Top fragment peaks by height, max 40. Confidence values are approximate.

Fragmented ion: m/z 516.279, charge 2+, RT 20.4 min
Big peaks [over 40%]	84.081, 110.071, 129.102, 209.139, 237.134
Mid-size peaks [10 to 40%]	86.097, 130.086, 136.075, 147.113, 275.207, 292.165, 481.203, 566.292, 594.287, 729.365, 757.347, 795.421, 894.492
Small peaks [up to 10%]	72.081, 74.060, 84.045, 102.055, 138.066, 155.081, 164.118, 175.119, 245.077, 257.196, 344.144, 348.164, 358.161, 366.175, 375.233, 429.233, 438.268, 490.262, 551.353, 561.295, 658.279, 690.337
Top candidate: HVEDLYKK [0.99]
Formula: C47H74N12O14
Calculated mass: 1030.5447 Da
Share of listed intensity explained: 90%
Backbone bonds with an ion: 7 of 7
Measured neutral mass: 1030.543 Da
Identified fragments: 147.113 y(1) +K | 275.207 y(2) +K | 438.268 y(3) +Y | 551.353 y(4) +L | 795.421 y(6) +ED | 894.492 y(7) +V | 237.134 b(2) +HV | 366.175 b(3) +E | 481.203 b(4) +D | 594.287 b(5) +L | 757.347 b(6) +Y | 129.102 y(1)-H2O | 130.086 y(1)-NH3 | 257.196 y(2)-H2O | 348.164 b(3)-H2O | 209.139 a(2) | 566.292 a(5) | 245.077 int(ED) | 292.165 int(YK) | 344.144 int(VED) | 358.161 int(EDL) | 72.081 V immonium | 84.045 E-H2O immonium | 84.081 K-NH3 immonium | 86.097 L/I immonium | 102.055 E immonium | 110.071 H immonium | 136.075 Y immonium

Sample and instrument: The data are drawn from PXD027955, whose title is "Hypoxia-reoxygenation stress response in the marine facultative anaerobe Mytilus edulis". The biological material was derived from Mytilus edulis. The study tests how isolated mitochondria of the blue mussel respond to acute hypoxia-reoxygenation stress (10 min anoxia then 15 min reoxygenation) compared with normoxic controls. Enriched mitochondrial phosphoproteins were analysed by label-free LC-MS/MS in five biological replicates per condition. Sample details: material: digestive gland mitochondria; extract: phosphoprotein enrichment; treatment: normoxic control. Protein digestion was performed with trypsin. Source instrument: Q Exactive.